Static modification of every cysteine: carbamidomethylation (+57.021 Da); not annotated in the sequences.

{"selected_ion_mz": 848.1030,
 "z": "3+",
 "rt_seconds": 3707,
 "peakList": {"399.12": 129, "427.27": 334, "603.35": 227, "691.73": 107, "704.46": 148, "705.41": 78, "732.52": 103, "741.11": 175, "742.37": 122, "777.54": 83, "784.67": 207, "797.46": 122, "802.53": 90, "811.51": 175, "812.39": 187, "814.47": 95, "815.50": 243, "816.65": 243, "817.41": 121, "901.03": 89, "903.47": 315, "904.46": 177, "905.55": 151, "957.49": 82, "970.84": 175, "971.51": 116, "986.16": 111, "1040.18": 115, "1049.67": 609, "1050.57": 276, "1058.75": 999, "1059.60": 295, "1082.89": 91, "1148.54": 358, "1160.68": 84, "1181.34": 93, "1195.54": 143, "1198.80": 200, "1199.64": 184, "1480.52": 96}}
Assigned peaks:
b6 427.27
y6 603.35
b15^2+ 691.73
y7 704.46
y7 13C 705.41
b9 742.37
b18-H2O^2+ 811.51
y8-H2O 814.47
y8-NH3 815.50
y18^2+ 901.03
y9 903.47
y9 13C 904.46
b21^2+ 970.84
y21-H2O^2+ 1049.67
y21^2+ 1058.75
b25^2+ 1148.54
y12 1160.68
b26^2+ or y25-H2O^2+ 1198.80
Top hit: AGGAGIPAFYTATGFGTVAQTGGQITK
Probability: 90%
Modifications: none
Precursor error: +0.3 ppm
Backbone bonds with an ion: 7 of 26
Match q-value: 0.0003
Species: Trypanosoma cruzi
Order taken from the database: A1-I6, P7-F9, Y10-F15, G16-V18, A19-Q20, G22-I25, T26-K27

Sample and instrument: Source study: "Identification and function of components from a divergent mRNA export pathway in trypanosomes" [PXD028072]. The biological material was derived from Trypanosoma cruzi Dm28c. Sample conditions: strain: Dm28c; treatment: pull-down bait TcSub2. The proteins had been digested by trypsin. The mass spectrometer was LTQ Orbitrap XL ETD. MS2 resolution: low (0.5 m/z tolerance).